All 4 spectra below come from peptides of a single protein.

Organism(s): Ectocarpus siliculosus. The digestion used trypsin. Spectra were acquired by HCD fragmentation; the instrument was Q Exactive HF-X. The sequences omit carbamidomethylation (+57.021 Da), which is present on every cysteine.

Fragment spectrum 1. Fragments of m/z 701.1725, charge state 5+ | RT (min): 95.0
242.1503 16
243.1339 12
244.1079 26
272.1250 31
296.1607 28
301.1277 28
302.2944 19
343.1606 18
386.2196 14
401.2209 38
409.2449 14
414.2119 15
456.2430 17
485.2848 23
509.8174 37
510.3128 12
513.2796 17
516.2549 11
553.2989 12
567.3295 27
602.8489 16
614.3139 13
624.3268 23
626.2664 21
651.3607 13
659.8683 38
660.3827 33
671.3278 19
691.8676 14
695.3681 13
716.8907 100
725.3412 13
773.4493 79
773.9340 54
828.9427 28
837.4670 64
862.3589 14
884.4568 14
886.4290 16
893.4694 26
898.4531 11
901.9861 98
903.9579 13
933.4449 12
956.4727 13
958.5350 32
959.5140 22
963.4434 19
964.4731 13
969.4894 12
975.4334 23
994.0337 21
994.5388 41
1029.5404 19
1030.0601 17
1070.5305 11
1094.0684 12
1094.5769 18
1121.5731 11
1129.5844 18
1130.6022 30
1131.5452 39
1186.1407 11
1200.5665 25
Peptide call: GWGLVTYADPAIAEAAIEQLNNADLGGRPIHIR
Confidence: 99%
Ion assignments: 242.1503 is int(QL) | 243.1339 is int(IE) | 244.1079 is b2 | 272.1250 is int(AEA) | 301.1277 is b3 | 343.1606 is int(AEAA) | 386.2196 is a4 | 414.2119 is b4 | 485.2848 is a5 | 509.8174 is y9++ | 513.2796 is b5 | 553.2989 is int(PAIAEA) | 567.3295 is y10++ | 602.8489 is y11++ | 651.3607 is y12-NH3++ | 659.8683 is y12++ | 716.8907 is y13++ | 828.9427 is y15-NH3++ | 837.4670 is y15++ | 893.4694 is y16-NH3++ | 901.9861 is y16++ | 958.5350 is y17++ | 963.4434 is b9 | 994.0337 is y18++ | 994.5388 is y18++ isotope | 1094.0684 is y20++ | 1094.5769 is y20++ isotope | 1129.5844 is y21++ | 1131.5452 is b11 | 1186.1407 is y22++

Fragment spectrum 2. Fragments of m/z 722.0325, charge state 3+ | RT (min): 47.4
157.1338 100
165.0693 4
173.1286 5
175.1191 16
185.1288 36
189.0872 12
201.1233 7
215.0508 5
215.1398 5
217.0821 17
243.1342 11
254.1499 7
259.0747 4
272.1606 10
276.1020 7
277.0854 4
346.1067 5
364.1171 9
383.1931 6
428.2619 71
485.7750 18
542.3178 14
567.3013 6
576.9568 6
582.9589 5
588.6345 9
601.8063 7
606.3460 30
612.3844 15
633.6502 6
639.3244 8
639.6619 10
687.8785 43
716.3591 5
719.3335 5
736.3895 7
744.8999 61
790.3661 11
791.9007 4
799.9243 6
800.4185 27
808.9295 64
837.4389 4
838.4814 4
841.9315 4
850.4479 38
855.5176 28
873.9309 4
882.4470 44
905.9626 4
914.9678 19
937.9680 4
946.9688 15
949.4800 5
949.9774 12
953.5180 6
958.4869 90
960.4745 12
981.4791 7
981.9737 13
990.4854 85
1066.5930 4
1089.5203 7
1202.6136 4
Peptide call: AISEM(ox)QNYQIDSRPIQVR
Confidence: 99%
Ion assignments: 157.1338 is a2 | 173.1286 is int(IS-CO) | 175.1191 is y1 | 185.1288 is b2 | 189.0872 is int(SE-CO) | 201.1233 is int(IS) | 217.0821 is int(SE) | 254.1499 is b3-H2O | 259.0747 is int(EM(ox)-H2O) | 272.1606 is b3 | 276.1020 is int(M(ox)Q) | 277.0854 is int(EM(ox)) | 346.1067 is int(SEM(ox)-H2O) | 364.1171 is int(SEM(ox)) | 383.1931 is b4-H2O | 428.2619 is y7++ | 485.7750 is y8++ | 542.3178 is y9++ | 606.3460 is y10++ | 612.3844 is y5 | 687.8785 is y11++ | 716.3591 is precursor-NH3+++ | 736.3895 is y12-NH3++ | 744.8999 is y12++ | 799.9243 is y13-H2O++ | 800.4185 is y13-NH3++ | 808.9295 is y13++ | 850.4479 is y14-CH4SO++ | 855.5176 is y7 | 873.9309 is y14-NH3++ | 882.4470 is y14++ | 914.9678 is y15-CH4SO++ | 937.9680 is y15-H2O++ | 946.9688 is y15++ | 953.5180 is y8-NH3 | 958.4869 is y16-CH4SO++ | 981.4791 is y16-H2O++ | 981.9737 is y16-NH3++ | 990.4854 is y16++ | 1066.5930 is y9-NH3

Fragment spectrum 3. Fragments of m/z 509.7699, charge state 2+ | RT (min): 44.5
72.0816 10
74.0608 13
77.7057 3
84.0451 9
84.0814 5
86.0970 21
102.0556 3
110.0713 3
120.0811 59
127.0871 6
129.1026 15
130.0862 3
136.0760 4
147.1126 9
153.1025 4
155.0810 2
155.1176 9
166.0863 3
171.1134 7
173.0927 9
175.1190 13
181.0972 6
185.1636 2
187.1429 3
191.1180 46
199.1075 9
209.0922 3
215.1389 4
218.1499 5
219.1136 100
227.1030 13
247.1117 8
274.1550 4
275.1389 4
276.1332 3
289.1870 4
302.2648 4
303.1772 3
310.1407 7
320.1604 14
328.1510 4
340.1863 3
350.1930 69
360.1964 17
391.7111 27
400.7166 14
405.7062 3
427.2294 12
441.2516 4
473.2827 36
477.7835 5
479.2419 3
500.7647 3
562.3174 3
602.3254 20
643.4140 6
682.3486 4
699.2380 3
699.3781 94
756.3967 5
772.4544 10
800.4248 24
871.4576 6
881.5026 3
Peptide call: FATPELGQR
Confidence: 99%
Ion assignments: 74.0608 is imm(T) | 84.0451 is imm(E-H2O) | 86.0970 is imm(L/I) | 102.0556 is imm(E) | 120.0811 is imm(F) | 155.0810 is int(AT-H2O) | 171.1134 is int(LG) | 173.0927 is int(AT) | 175.1190 is y1 | 181.0972 is int(TP-H2O) | 191.1180 is a2 | 199.1075 is int(TP) | 209.0922 is int(PE-H2O) | 219.1136 is b2 | 227.1030 is int(PE) | 303.1772 is y2 | 310.1407 is int(TPE-H2O) | 320.1604 is b3 | 328.1510 is int(TPE) | 340.1863 is int(PEL) | 350.1930 is y6++ | 360.1964 is y3 | 391.7111 is y7-H2O++ | 400.7166 is y7++ | 427.2294 is y8-H2O++ | 473.2827 is y4 | 500.7647 is precursor-H2O++ | 602.3254 is y5 | 682.3486 is y6-NH3 | 699.3781 is y6 | 800.4248 is y7 | 871.4576 is y8

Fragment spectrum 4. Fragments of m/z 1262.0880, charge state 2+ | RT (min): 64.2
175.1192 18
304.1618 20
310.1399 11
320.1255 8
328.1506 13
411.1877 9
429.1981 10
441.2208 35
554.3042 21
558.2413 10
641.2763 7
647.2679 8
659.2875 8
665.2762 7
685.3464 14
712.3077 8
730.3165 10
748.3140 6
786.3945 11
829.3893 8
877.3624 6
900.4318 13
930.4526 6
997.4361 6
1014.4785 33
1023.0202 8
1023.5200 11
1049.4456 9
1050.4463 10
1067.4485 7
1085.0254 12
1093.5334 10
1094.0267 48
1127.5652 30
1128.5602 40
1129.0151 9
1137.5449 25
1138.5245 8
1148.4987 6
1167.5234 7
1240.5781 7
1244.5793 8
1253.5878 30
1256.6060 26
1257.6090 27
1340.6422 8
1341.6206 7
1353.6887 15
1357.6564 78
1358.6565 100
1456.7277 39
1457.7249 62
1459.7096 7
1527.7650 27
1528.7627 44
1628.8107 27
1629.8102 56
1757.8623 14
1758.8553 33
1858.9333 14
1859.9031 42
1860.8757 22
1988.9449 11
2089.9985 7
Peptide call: YSSPTETETAVTELNNTMLHER
Confidence: 99%
Ion assignments: 175.1192 is y1 | 304.1618 is y2 | 310.1399 is a3 | 320.1255 is b3-H2O | 328.1506 is int(PTE) | 429.1981 is int(PTET) | 441.2208 is y3 | 554.3042 is y4 | 558.2413 is int(PTETE) | 647.2679 is b6-H2O | 659.2875 is int(PTETET) | 665.2762 is b6 | 685.3464 is y5 | 748.3140 is b7-H2O | 786.3945 is y6 | 877.3624 is b8-H2O | 900.4318 is y7 | 1014.4785 is y8 | 1049.4456 is b10-H2O | 1050.4463 is b10-H2O isotope | 1067.4485 is b10 | 1085.0254 is y19-NH3++ | 1093.5334 is y19++ | 1127.5652 is y9 | 1128.5602 is y9 isotope | 1148.4987 is b11-H2O | 1253.5878 is precursor-NH3++ | 1256.6060 is y10 | 1257.6090 is y10 isotope | 1340.6422 is y11-NH3 | 1357.6564 is y11 | 1358.6565 is y11 isotope | 1456.7277 is y12 | 1457.7249 is y12 isotope | 1527.7650 is y13 | 1528.7627 is y13 isotope | 1628.8107 is y14 | 1757.8623 is y15

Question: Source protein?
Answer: RRM domain-containing protein (Esi_0283_0009, D8LK87).

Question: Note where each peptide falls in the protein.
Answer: GWGLVTYADPAIAEAAIEQLNNADLGGRPIHIR (94-126), FATPELGQR (184-192), AISEMQNYQIDSRPIQVR (193-210), YSSPTETETAVTELNNTMLHER (332-353).

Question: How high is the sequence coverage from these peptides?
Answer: Covered: 82 of 362 residues = 23%.